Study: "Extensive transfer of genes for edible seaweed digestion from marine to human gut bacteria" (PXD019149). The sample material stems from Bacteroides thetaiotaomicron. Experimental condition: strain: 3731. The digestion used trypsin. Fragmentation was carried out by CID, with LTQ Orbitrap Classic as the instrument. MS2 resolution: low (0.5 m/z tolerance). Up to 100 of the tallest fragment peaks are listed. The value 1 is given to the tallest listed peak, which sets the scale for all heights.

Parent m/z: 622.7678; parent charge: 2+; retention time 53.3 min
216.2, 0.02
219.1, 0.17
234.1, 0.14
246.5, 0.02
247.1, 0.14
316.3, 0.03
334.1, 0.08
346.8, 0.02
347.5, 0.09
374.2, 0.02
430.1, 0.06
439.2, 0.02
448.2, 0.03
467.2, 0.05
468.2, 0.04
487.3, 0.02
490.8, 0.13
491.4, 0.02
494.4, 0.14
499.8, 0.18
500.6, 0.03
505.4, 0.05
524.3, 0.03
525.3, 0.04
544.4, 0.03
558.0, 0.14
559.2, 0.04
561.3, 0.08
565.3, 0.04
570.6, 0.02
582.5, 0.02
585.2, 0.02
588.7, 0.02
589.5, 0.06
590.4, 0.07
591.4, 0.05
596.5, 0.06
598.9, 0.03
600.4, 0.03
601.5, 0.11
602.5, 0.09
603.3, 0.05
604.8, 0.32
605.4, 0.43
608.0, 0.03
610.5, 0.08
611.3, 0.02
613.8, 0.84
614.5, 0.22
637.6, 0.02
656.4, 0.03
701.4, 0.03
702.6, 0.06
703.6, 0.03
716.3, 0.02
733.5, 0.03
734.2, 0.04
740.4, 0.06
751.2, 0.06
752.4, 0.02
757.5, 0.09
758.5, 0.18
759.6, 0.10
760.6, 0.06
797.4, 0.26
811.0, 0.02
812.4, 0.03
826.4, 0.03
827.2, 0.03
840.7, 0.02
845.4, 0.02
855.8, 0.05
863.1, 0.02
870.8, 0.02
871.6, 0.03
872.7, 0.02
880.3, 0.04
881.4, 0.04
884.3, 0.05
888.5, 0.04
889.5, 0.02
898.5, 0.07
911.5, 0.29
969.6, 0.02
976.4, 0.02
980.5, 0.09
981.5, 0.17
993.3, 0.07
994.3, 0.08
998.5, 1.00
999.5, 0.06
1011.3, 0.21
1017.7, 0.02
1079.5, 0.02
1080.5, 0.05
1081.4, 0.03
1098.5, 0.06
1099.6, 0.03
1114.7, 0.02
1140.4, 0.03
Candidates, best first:
#1 DMSNGDMFLSK (firm, 99%)
Modified residues: none; Calculated monoisotopic mass: 1243.5213 Da; Precursor error: -0.2 ppm; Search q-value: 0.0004; Taxon: Bacteroides thetaiotaomicron; Order taken from the database: D1-M2, D6-M7, F8-L9
Ions assigned: y_9 at 998.5, p-H2O²⁺ at 613.8, y_8 at 911.5, y_7 at 797.4, b_9 at 1011.3, y_9²⁺ at 499.8, a_2 at 219.1, y_9-NH3 at 981.5, y_4 at 494.4, y_2 at 234.1, b_2 at 247.1, y_9-H2O²⁺ at 490.8, y_9-H2O at 980.5, b_3 at 334.1, b_9-H2O at 993.3, y_6 at 740.4, b_10 at 1098.5, b_4-H2O at 430.1, b_7 at 751.2, y_9 M+1 at 999.5, b_10-H2O at 1080.5, b_7-NH3 at 734.2, b_8-H2O at 880.3, b_4 at 448.2, b_10 M+1 at 1099.6, b_7 M+1 at 752.4